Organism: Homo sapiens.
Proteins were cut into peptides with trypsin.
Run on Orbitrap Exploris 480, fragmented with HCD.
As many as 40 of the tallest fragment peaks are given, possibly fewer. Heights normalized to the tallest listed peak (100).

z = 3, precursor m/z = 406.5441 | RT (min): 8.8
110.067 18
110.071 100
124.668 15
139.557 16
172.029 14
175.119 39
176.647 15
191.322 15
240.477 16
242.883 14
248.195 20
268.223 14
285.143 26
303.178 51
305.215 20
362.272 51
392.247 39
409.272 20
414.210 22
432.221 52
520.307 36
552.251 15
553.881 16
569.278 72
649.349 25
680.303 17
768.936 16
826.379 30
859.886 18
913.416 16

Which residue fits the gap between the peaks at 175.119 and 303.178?
That is a gap of 128.059, so it matches glutamine (Q) (residue mass 128.059).

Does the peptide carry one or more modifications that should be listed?
Yes. Modification(s): a TMTpro tag on the N-terminus.

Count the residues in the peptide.
Its length is 7 residues.

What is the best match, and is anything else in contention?
1. (+304.21)-SQEHEQR (99%)

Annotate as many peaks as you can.
H immonium (110.071); y4 (569.278); y3 (432.221); y2 (303.178); b1 (392.247); y1 (175.119); b2 (520.307); y6 (826.379); y4²⁺ (285.143); b3 (649.349); y3-H2O (414.210); cleaved tag (305.215); y4-NH3 (552.251)

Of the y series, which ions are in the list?
y1, y2, y3, y4 and y6.

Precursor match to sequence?
The calculated m/z is 406.5446, so the error is -1.3 ppm.

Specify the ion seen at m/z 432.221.
m/z 432.221, ion y3, the last 3 residues (EQR), charge 1+.